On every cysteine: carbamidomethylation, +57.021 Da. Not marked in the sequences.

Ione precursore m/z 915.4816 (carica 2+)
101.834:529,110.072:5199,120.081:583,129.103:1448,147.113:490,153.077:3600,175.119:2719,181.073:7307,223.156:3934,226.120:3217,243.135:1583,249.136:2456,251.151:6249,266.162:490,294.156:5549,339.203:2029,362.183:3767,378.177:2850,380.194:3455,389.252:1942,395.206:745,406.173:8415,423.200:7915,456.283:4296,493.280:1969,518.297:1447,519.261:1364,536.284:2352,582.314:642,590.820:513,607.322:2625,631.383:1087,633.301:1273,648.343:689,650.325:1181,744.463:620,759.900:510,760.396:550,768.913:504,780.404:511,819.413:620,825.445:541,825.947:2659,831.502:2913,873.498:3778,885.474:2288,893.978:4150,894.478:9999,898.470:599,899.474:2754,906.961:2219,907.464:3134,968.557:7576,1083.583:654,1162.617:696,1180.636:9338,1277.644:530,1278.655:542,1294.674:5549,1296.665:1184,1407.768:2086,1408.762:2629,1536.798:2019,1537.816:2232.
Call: [+43.0058]-HLEINPDHSIIETLR - 0.90
Monoisotopic mass: 1828.9432 Da
Mass error: +3.0 ppm
Share of listed intensity explained: 52%
Protein's organism: Homo sapiens
Measured neutral mass: 1828.949 Da
Fragment annotation:
175.119  y1
389.252  y3
518.297  y4
631.383  y5
744.463  y6
831.502  y7
968.557  y8
1083.583  y9
1180.636  y10
590.820  y10++
1294.674  y11
1407.768  y12
1536.798  y13
768.913  y13++
825.445  y14++
181.073  b1
294.156  b2
423.200  b3
536.284  b4
650.325  b5
1162.617  y10-H2O
582.314  y10-NH3++
1277.644  y11-NH3
759.900  y13-H2O++
760.396  y13-NH3++
633.301  b5-NH3
819.413  b14-H2O++
153.077  a1
266.162  a2
395.206  a3
906.961  precursor-NH3++
243.135  int. LE
110.072  imm H
907.464  precursor-NH3++ M+1
1278.655  y11-NH3 M+1
1408.762  y12 M+1

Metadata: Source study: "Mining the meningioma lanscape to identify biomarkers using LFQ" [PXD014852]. The origin of the sample is Homo sapiens. The sample: material: brain tumor tissue; clinical group: meningioma. Proteolysis was carried out with trypsin. Acquisition: HCD on Q Exactive.